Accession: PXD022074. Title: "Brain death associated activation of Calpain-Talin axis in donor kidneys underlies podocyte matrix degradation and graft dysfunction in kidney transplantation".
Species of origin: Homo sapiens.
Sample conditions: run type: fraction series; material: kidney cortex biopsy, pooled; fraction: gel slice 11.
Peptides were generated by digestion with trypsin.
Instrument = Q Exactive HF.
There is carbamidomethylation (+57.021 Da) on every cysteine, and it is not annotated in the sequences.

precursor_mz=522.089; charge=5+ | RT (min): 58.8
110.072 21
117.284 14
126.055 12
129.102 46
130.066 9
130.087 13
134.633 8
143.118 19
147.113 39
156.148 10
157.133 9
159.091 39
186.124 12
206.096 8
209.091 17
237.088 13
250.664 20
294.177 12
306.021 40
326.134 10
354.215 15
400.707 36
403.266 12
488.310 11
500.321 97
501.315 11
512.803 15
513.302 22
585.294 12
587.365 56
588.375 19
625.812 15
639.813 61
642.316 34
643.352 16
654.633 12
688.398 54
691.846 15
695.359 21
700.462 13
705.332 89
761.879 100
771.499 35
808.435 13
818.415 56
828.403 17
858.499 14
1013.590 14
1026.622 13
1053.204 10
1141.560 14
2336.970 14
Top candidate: LARDEGWLAEHMLILGITSPAGKK, 0.99
Formula: C117H192N32O33S
Bond coverage: 14 of 23
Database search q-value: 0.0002
Residues whose order the peaks leave open: L1-E5, L8-E10, G16-I17, A21-K23
Peak labels: immonium H 110.072, y1-H2O+ 129.102, y1-NH3+ 130.087, y1+ 147.113, a2+ 157.133, immonium W 159.091, int(GK) 186.124, y5++ 250.664, y6++ 294.177, int(PAGK) 354.215, y4+ 403.266, y5+ 500.321, b5+ 585.294, b11++ 639.813, b6+ 642.316, y7+ 688.398, b12++ 705.332, b13++ 761.879, b14++ 818.415, b7+ 828.403, y9+ 858.499, b10+ 1141.560